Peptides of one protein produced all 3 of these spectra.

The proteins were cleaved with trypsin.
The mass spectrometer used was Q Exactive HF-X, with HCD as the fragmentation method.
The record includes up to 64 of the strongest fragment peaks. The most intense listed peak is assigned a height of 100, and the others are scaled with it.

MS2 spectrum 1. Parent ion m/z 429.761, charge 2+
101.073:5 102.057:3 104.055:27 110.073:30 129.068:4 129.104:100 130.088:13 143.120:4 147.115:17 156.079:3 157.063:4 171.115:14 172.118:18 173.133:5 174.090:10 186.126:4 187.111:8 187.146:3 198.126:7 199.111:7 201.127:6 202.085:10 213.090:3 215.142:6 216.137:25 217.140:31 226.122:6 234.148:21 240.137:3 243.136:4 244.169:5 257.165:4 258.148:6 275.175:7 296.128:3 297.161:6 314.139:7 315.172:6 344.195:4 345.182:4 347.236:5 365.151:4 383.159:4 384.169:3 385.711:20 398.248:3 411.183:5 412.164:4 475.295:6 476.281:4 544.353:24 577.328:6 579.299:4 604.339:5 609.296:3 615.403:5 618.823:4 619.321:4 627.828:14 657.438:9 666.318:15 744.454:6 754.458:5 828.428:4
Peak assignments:
  101.073 immonium Q
  129.104 y1-H2O
  130.088 y1-NH3
  147.115 y1
  174.090 a2
  202.085 b2
  216.137 y4++
  257.165 y2-H2O
  258.148 y2-NH3
  275.175 y2
  297.161 b3-H2O
  315.172 b3
  398.248 int(IGVQ)
  544.353 y5
  657.438 y6
Suggested sequence: NSIIGVQK (99%)

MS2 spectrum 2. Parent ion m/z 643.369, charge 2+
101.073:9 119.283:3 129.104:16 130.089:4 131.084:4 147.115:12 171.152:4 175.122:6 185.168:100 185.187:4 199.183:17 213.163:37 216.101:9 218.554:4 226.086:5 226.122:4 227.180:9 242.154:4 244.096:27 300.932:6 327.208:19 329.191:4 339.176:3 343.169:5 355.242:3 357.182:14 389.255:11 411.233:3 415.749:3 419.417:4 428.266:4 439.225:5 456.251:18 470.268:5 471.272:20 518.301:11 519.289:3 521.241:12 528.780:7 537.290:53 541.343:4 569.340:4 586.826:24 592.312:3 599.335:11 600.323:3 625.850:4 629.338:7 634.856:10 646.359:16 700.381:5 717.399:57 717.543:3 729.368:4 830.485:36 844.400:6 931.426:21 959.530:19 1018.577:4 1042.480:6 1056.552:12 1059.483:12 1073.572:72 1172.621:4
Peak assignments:
  101.073 immonium Q
  129.104 y1-H2O
  130.089 y1-NH3
  147.115 y1
  185.168 a2
  213.163 b2
  216.101 int(NE-CO)
  226.086 int(NE-H2O)
  244.096 int(NE)
  327.208 b3
  343.169 int(VNE)
  357.182 int(NEL)
  389.255 y3
  415.749 y7++
  439.225 b4-NH3
  456.251 b4
  518.301 y4
  528.780 y9-NH3++
  537.290 y9++
  541.343 a5
  569.340 b5
  586.826 y10++
  629.338 y5-NH3
  634.856 parent-NH3++
  646.359 y5
  717.399 y6
  830.485 y7
  959.530 y8
  1056.552 y9-NH3
  1073.572 y9
Suggested sequence: LVNELAQENKK (99%)

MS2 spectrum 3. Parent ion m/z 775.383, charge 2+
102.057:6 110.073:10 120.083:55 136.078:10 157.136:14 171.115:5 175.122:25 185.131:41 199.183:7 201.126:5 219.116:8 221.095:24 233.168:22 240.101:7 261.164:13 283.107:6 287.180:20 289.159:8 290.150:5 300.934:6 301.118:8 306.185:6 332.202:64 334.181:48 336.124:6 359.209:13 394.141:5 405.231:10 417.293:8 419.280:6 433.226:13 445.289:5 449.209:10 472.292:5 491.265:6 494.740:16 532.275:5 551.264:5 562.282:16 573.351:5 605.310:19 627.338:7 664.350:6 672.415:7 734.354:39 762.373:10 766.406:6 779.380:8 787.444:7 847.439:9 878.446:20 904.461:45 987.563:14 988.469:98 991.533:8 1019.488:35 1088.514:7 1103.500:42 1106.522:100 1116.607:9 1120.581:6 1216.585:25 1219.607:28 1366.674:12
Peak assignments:
  102.057 immonium E
  136.078 immonium Y
  175.122 y1
  221.095 b2
  290.150 y2
  306.185 a3
  334.181 b3
  494.740 y8++
  532.275 y4
  762.373 y6
  988.469 y8
  1103.500 y9
  1216.585 y10
Suggested sequence: YGIIDPETEIEDR (99%)
Probable co-eluting peptide: IAFLSDGIENTNTR (2+), giving b2 185.131, b3 332.202, b4 445.289, y4 491.265, y5 605.310, y6 734.354, y7 847.439, y8 904.461, y9 1019.488, y10 1106.522, y11 1219.607, y12 1366.674

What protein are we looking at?
UTP--glucose-1-phosphate uridylyltransferase (galU, A0A1D2LPG8, Brochothrix thermosphacta).

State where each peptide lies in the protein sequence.
NSIIGVQK (152-159), YGIIDPETEIEDR (168-180), LVNELAQENKK (281-291).

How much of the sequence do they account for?
32/291 residues (11%).